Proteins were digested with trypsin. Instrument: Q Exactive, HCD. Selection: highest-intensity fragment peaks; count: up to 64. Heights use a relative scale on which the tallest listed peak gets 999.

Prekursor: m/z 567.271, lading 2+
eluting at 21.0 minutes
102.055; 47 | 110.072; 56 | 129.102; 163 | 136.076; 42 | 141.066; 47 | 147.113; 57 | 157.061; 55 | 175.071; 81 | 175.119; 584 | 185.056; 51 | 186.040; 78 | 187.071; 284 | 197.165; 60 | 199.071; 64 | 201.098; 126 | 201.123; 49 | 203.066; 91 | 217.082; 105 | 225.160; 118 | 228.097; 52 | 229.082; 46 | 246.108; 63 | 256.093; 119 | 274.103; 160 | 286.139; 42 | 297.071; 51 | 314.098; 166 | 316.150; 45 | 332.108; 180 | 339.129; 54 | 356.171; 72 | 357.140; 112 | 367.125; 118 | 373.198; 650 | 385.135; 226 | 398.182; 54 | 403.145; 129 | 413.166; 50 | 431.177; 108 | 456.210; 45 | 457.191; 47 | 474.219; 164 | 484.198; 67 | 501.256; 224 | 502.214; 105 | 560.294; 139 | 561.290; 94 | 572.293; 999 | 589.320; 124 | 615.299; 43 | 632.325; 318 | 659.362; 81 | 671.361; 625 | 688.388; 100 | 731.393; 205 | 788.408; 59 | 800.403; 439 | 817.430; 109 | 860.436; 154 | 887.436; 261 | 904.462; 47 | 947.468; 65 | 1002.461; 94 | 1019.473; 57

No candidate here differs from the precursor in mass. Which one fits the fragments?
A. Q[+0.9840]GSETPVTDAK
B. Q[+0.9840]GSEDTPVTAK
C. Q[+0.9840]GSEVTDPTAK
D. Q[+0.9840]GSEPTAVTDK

The answer is C. Matched b and y ions stand at 7 for A, 7 for B, 9 for C and 7 for D.

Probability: 0.99
Annotated peaks: a1 at 102.06; y1-H2O at 129.10; y1 at 147.11; b2 at 187.07; y2-NH3 at 201.12; a3 at 246.11; b3-H2O at 256.09; b3 at 274.10; int(SEV) at 316.15; b4-H2O at 385.14; b4 at 403.15; a5 at 474.22; b5 at 502.21; y6-NH3 at 615.30; y6 at 632.33; y7 at 731.39; y8 at 860.44; y9 at 947.47